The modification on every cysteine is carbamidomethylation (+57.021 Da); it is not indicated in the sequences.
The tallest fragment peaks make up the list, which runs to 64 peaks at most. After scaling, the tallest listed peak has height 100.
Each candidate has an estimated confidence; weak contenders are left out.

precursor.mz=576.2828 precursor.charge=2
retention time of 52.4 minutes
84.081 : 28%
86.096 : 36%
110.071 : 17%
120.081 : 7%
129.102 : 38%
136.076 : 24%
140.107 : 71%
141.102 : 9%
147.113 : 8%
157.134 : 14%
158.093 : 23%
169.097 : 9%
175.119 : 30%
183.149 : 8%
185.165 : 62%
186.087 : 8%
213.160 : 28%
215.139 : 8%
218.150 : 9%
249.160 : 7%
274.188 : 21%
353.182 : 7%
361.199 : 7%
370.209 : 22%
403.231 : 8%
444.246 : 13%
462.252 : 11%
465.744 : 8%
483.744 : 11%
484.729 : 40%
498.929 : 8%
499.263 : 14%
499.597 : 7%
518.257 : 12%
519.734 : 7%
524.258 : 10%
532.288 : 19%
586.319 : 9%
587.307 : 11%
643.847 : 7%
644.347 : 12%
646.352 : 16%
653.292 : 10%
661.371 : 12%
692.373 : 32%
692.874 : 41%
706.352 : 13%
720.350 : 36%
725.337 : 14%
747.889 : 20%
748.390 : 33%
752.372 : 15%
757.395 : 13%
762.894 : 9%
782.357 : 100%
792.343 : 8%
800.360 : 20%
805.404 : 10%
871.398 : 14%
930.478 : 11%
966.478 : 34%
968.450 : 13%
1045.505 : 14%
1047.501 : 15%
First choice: NAK[+56.0262]GSNYWR
Reliability: fairly confident
PTMs: propionylation on K3; Elemental formula: C51H74N16O15; Monoisotopic mass: 1150.5520 Da; Precursor mass error: -0.8 ppm; Bond coverage: 6 of 8; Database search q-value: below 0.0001; Protein: Protein disulfide-isomerase A3 (PDIA3, P30101); Protein positions: 272-280; Observed mass: 1150.551 Da; Stretches of unproven order: N1-A2, S5-N6
Marked peaks: y1 at 175.119 | y2 at 361.199 | y3 at 524.258 | y5 at 725.337 | y6 at 782.357 | y7 at 966.478 | y7++ at 483.744 | b2 at 186.087 | b3 at 370.209 | b3-NH3 at 353.182 | a2 at 158.093 | Y immonium at 136.076

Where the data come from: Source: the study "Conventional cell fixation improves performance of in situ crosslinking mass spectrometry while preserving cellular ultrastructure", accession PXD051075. Species listed for the study: Escherichia coli and Homo sapiens. Experimental condition: strain: A549; material: cells; treatment: no fixation; dose: 1 mM labeling reagent; time: 30 min labeling; medium: Ham's F-12K with 10% FBS. The digest was prepared with trypsin. Mass spectrometer: Orbitrap Eclipse. Fragmentation method: HCD.